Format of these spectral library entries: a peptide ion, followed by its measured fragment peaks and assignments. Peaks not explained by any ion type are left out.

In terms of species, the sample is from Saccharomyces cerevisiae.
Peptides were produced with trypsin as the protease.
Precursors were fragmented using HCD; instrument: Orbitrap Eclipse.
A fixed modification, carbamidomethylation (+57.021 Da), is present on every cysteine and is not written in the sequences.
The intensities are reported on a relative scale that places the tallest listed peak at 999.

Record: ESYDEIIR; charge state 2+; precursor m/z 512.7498
175.118 380 y1
189.086 122 a2
199.070 127 b2-H2O
217.082 74 b2
245.075 92 internal DE
279.096 92 internal YD
288.202 356 y2
401.286 421 y3
408.140 71 internal YDE
477.161 169 b4-H2O
530.329 557 y4
606.201 68 b5-H2O
627.345 111 y5-H2O
645.354 999 y5
808.416 498 y6
895.449 175 y7
Chance of being right: 99%